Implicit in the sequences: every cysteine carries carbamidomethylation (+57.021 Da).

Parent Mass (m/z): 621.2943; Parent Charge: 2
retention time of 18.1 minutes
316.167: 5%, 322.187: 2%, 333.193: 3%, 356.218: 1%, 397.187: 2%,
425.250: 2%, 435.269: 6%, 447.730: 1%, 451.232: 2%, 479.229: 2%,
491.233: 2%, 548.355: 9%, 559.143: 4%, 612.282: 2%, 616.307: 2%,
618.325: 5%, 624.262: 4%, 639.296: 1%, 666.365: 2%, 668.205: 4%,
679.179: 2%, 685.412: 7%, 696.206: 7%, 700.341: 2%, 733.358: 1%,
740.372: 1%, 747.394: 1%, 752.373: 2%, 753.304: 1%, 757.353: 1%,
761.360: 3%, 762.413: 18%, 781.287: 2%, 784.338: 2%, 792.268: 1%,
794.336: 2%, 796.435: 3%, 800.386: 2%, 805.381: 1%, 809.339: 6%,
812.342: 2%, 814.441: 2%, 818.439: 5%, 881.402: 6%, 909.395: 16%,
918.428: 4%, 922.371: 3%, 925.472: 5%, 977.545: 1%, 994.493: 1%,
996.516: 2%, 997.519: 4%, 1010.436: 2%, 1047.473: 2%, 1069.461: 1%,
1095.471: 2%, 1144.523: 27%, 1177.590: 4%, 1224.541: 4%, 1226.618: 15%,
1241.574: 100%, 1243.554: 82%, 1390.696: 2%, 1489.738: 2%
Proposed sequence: PPEGQDEGVWK
P(correct): 99%
Alternatives: none found
Mods: none
Chemical formula: C55H80N14O19
Calculated mass: 1240.5724 Da
Error: +1.3 ppm
Explained intensity: 42%
Backbone bonds with an ion: 8 of 10
Protein: MOB-like protein phocein (Mob4, Q6PEB6)
Protein positions: 60-70
Species: Mus musculus
Specificity: one end was not made by the enzyme
Order not shown by the fragments: G4-Q5, G8-V9
Peak labels: 316.167 is y2-NH3+, 333.193 is y2+, 612.282 is parent-H2O++, 618.325 is y5+, 624.262 is b6+, 733.358 is y6+, 753.304 is b7+, 881.402 is a9+, 909.395 is b9+, 918.428 is y8+, 1047.473 is y9+, 1095.471 is b10+, 1144.523 is y10+, 1241.574 is parent+

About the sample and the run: The specimen is from Mus musculus. Conditions of this sample: extract: BONCAT-labelled protein enrichment (DBCO beads). For digestion, trypsin was used. Mass spectrometer used: timsTOF Pro.